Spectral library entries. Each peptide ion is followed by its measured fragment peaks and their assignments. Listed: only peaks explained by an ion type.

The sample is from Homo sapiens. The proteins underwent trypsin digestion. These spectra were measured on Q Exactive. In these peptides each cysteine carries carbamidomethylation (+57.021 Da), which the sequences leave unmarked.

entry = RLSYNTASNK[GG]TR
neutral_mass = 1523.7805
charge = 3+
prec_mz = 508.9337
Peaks
136.076(20) immonium Y
175.118(18) y1+
276.167(11) y2+
357.225(14) b3+
359.187(16) b6-H2O++
447.232(12) b8++
518.300(15) y3+
520.287(15) b4+
576.268(22) y9-NH3++
615.311(34) y4-NH3+
632.340(25) y4+
634.326(42) b5+
717.369(18) b6-H2O+
719.377(100) y5+
735.375(39) b6+
790.408(24) y6+
Match confidence: 99%

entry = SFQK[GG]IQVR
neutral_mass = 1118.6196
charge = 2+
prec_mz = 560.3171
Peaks
101.071(27) immonium Q
120.081(19) immonium F
175.119(33) y1+
207.113(100) a2+
235.107(24) b2+
274.187(17) y2+
363.166(7) b3+
402.247(30) y3+
443.268(16) y6++
515.330(51) y4+
757.467(62) y5+
868.494(13) y6-NH3+
869.492(14) y6-NH3+ isotope
885.524(56) y6+
Match confidence: 99%

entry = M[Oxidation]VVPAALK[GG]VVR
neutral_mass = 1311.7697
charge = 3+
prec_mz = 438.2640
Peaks
141.102(38) int PA-CO
158.092(6) y1-NH3+
169.097(29) int PA
169.133(6) int VP-CO
175.119(49) y1+
183.113(6) b2-CH4SO+
197.128(7) int VP
219.116(56) a2+
240.134(30) int PAA
247.111(37) b2+
257.160(6) y2-NH3+
274.187(40) y2+
282.181(45) b3-CH4SO+
308.200(12) y4++
318.184(5) a3+
346.179(74) b3+
353.218(9) int PAAL
356.229(5) y3-NH3+
364.742(18) y5++
373.255(100) y3+
450.269(9) b5-CH4SO+
484.305(39) y8++
514.267(8) b5+
521.308(17) b6-CH4SO+
585.308(10) b6+
615.393(89) y4+
634.389(8) b7-CH4SO+
728.477(29) y5+
799.512(34) y6+
870.550(27) y7+
967.606(9) y8+
Match confidence: 99%